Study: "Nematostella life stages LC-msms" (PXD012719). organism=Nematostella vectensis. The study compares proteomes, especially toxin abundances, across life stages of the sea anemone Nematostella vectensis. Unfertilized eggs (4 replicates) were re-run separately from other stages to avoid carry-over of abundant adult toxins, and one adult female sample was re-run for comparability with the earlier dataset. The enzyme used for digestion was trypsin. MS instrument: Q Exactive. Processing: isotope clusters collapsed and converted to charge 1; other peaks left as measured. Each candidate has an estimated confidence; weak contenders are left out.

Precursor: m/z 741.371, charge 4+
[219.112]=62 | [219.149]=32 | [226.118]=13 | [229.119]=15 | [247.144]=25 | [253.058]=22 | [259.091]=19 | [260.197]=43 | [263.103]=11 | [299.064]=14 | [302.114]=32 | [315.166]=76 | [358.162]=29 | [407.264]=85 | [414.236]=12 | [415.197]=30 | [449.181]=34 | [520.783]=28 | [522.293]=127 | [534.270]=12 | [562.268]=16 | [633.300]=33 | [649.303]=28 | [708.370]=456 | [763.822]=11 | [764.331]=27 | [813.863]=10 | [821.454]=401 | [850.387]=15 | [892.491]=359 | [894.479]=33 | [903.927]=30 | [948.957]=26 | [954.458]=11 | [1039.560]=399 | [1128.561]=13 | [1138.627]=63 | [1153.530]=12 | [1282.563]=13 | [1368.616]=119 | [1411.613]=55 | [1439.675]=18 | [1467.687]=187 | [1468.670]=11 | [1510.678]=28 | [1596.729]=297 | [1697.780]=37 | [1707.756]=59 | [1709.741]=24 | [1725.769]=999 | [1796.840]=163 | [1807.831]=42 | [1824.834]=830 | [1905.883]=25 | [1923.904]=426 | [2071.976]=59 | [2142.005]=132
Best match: AKDPQESEFHQAVEEVVFAIWDFLK 99%
Molecular formula: C138H200N32O41 | Theoretical neutral mass: 2961.4549 Da | Backbone bonds with an ion: 13 of 24 | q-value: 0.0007 | Observed mass: 2961.455 Da | Stretches of unproven order: A1-D3, P4-A12, L24-K25
Ion assignments:
219.112  int FA
219.149  int VF-CO
226.118  int PQ
229.119  int VE
247.144  int VF
259.091  int EE
260.197  y2+
263.103  int DF
302.114  int WD
315.166  b3+
358.162  int VEE
407.264  y3+
415.197  int IWD
449.181  int WDF
522.293  y4+
562.268  int IWDF
708.370  y5+
821.454  y6+
892.491  y7+
1039.560  y8+
1138.627  y9+
1368.616  b12+
1467.687  b13+
1596.729  b14+
1697.780  a15+
1707.756  b15-H2O+
1725.769  b15+
1796.840  a16+
1824.834  b16+
1905.883  b17-H2O+
1923.904  b17+
2142.005  b19+